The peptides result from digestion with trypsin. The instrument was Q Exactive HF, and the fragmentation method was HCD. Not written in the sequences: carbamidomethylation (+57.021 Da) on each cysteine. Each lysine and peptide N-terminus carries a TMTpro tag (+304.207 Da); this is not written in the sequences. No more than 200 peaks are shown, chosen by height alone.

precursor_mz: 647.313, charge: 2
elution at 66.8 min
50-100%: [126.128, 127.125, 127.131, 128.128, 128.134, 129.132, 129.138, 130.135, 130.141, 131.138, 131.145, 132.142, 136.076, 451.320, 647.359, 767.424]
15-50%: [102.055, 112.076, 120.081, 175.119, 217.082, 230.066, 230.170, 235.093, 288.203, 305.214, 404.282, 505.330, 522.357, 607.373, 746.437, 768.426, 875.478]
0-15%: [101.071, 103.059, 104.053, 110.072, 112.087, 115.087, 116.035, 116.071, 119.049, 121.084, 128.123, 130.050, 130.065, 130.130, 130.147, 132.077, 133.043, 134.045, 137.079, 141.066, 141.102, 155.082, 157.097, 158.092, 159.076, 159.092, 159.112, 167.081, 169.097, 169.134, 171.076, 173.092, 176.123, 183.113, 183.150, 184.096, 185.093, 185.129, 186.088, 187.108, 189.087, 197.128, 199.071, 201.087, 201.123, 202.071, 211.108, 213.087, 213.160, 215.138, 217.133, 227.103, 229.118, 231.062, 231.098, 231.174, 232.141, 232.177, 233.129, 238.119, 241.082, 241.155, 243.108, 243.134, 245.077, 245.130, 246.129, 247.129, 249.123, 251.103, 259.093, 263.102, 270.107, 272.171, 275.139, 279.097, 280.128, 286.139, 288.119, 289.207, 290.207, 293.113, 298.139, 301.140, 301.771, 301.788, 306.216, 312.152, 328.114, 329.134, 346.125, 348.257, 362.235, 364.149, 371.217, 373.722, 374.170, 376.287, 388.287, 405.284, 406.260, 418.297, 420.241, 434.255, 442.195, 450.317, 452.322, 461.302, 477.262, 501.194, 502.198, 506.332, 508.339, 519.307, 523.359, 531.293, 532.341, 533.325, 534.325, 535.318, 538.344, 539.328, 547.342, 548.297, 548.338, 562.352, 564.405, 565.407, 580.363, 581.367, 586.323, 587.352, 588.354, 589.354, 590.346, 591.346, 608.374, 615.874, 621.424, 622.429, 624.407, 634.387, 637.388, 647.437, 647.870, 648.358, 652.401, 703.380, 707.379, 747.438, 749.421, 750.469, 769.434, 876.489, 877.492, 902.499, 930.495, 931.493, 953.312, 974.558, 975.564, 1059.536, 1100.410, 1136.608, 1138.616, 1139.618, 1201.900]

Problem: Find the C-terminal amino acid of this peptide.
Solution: Aspartate (D)

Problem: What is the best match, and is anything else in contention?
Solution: VTFDYETD
Confidence: 98%

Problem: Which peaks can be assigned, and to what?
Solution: 235.093 = y2; 404.282 = b1; 505.330 = b2; 652.401 = b3; 767.424 = b4; 930.495 = b5; 1059.536 = b6; 116.035 = y1-H2O; 217.082 = y2-H2O; 346.125 = y3-H2O; 634.387 = b3-H2O; 749.421 = b4-H2O; 376.287 = a1; 624.407 = a3; 902.499 = a5; 364.149 = internal TFD; 102.055 = imm(E); 120.081 = imm(F); 136.076 = imm(Y); 305.214 = whole tag; 126.128 = reporter; 127.125 = reporter; 127.131 = reporter; 128.123 = reporter; 128.128 = reporter; 128.134 = reporter; 129.132 = reporter; 129.138 = reporter; 130.130 = reporter; 130.135 = reporter; 130.141 = reporter; 130.147 = reporter; 131.138 = reporter; 131.145 = reporter; 132.142 = reporter; 103.059 = imm(E) isotope; 121.084 = imm(F) isotope; 137.079 = imm(Y) isotope; 306.216 = whole tag isotope; 405.284 = b1 isotope; 506.332 = b2 isotope; 768.426 = b4 isotope; 769.434 = b4 2nd isotope; 931.493 = b5 isotope

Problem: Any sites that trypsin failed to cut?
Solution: None.

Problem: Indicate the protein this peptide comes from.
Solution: Linoleate 9S-lipoxygenase 1 (LOX1, Q06327), residues 99 to 106; the same sequence is also encoded elsewhere (other genes: 2).